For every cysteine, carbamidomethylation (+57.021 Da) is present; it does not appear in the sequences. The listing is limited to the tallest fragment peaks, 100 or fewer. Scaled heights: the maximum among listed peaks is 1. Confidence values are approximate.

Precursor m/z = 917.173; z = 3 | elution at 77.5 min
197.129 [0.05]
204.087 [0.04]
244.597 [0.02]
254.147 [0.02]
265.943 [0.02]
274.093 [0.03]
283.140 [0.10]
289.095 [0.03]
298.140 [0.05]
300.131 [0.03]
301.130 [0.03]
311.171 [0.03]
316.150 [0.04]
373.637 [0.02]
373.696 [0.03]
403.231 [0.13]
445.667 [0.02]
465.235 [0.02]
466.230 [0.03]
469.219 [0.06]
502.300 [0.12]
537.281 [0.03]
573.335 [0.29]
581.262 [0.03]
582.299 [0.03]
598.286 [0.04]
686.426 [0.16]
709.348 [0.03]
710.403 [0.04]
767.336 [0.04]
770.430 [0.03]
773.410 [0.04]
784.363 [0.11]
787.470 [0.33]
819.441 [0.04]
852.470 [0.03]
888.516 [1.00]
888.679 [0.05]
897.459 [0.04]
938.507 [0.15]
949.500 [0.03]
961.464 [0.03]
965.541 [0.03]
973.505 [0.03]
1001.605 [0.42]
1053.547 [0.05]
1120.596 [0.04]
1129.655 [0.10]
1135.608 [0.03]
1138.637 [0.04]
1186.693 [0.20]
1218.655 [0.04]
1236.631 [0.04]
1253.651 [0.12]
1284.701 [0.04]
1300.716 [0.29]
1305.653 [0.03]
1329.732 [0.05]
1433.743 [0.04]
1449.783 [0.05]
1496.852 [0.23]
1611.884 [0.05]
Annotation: {"197.13": "internal PV", "283.14": "internal PAN", "298.14": "b3-H2O+", "300.13": "internal NGQ", "301.13": "internal NW", "311.17": "internal PVN", "316.15": "b3+", "403.23": "y3+", "466.23": "b5-H2O+", "469.22": "internal PANW", "502.30": "y4+", "573.34": "y5+", "581.26": "b6-NH3+", "598.29": "b6+", "686.43": "y6+", "710.40": "internal PANWLK", "767.34": "b7-NH3+", "770.43": "y7-NH3+", "773.41": "b14-H2O++", "784.36": "b7+", "787.47": "y7+", "888.52": "y8+", "897.46": "b8+", "973.51": "b18-NH3++", "1001.61": "y9+", "1120.60": "b10-H2O+", "1129.66": "y10+", "1138.64": "b10+", "1186.69": "y11+", "1236.63": "b11-NH3+", "1253.65": "b11+", "1300.72": "y12+", "1449.78": "b13+", "1496.85": "y14+", "1611.88": "y15+"}
Putative peptide: LSDPANWLKIDPVNGQITTIAVLDR 90%
Modified residues: none
Chemical formula: C123H201N33O38
Matched intensity: 81%
Backbone bonds with an ion: 16 of 24
Neutral mass: 2748.497 Da
Stretches of unproven order: L1-D3, P4-N6, K9-I10, P12-V13, L23-R25

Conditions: This sample is of Homo sapiens origin. Sample conditions: material: urine; method: MStern blot, Q Exactive, 75 min gradient, DDA. Proteins were subjected to digestion with trypsin. Note that fragmentation was by HCD.